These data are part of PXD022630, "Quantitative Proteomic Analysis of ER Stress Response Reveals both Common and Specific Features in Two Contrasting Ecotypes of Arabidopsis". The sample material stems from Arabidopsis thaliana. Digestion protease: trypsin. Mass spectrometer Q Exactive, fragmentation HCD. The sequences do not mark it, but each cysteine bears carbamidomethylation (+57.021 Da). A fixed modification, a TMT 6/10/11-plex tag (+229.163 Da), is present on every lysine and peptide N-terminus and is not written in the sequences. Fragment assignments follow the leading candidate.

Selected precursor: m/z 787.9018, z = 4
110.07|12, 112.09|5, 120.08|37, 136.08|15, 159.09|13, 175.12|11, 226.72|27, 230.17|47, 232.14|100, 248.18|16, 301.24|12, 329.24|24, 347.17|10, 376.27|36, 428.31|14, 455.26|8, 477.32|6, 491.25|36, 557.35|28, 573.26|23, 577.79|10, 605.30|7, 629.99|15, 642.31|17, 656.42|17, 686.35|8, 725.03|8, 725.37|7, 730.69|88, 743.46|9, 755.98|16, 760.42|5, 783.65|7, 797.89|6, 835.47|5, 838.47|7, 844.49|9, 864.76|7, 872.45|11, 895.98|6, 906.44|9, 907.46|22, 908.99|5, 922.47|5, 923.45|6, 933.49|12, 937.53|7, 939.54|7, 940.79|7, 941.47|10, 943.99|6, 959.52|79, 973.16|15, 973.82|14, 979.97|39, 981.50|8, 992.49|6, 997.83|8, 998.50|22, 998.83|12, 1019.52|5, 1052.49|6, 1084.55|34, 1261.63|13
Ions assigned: no assignments
Top candidate: no confident match